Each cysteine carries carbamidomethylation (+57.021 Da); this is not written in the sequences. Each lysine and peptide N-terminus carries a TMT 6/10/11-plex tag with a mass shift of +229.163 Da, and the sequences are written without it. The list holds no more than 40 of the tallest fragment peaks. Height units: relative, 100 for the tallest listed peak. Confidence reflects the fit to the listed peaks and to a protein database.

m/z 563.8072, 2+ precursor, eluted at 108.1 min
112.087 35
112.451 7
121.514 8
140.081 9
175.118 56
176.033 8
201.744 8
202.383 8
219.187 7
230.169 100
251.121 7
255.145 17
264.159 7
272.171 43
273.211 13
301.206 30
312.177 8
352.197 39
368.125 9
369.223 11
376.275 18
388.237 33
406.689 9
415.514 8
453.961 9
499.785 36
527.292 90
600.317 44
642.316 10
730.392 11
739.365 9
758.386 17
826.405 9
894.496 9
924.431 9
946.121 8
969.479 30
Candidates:
1) ASPN[+0.9840]GTPPR (99%)
Modified residues: deamidation on N4
Calculated mass: 1125.5981 Da
Intensity explained: 72%
Bonds covered: 7 of 8
What each peak is: 230.169: intact tag; 527.292: y5; 175.118: y1; 600.317: b4; 272.171: y2; 352.197: y3-NH3; 112.087: R-NH3 immonium; 388.237: b2; 301.206: b1; 255.145: y2-NH3; 758.386: b6; 273.211: a1; 730.392: a6; 369.223: y3; 642.316: y6; 739.365: y7; 826.405: y8

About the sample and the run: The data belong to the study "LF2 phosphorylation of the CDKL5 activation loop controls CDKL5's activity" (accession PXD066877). This one is from Chlamydomonas reinhardtii. The sample: method: TMT 6-plex, Q Exactive Plus. The proteins had been digested by trypsin. Precursors were fragmented using HCD.